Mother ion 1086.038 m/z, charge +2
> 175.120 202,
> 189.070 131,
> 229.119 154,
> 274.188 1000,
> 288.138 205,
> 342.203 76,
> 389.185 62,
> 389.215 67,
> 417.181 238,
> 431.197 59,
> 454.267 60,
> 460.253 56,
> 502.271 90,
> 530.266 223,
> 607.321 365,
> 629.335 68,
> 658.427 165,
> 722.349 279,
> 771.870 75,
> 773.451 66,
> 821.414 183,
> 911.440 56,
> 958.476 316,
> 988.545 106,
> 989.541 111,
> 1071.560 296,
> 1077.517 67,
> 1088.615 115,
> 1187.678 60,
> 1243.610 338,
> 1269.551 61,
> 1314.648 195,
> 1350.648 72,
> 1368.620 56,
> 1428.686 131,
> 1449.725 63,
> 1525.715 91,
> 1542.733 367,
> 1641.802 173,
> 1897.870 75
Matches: {"GMVELVNNAGDIHVDFADVR": "secure, 99%"}
Mods: none | Formula: C93H147N27O31S | Calculated monoisotopic mass: 2170.0477 Da | Measured neutral mass: 2170.061 Da | Order taken from the database: G1-M2, G10-D11
Explained peaks:
y2: 274.188
y14: 1542.733
y5: 607.321
y11: 1243.610
y8: 958.476
y9: 1071.560
y6: 722.349
b4: 417.181
b5: 530.266
b3: 288.138
y1: 175.120
y12: 1314.648
y7: 821.414
y15: 1641.802
int. VE: 229.119
b2: 189.070
y13: 1428.686
y14-NH3: 1525.715
a5: 502.271
int. VEL: 342.203
y14^2: 771.870
b18: 1897.870
b13: 1350.648
b6: 629.335
p-NH3^2: 1077.517
y3: 389.215
b14: 1449.725
a4: 389.185
y4: 460.253
b9-NH3: 911.440

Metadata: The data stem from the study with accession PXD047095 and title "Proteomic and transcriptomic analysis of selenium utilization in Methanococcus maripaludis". The biological material was derived from Methanococcus maripaludis. Recorded for this sample: strain: JJ (DSM 2067); genome: CP026606; material: cells; medium: McSe medium. The peptides result from digestion with trypsin. Peptides were fragmented with HCD and the spectra were recorded on Q Exactive.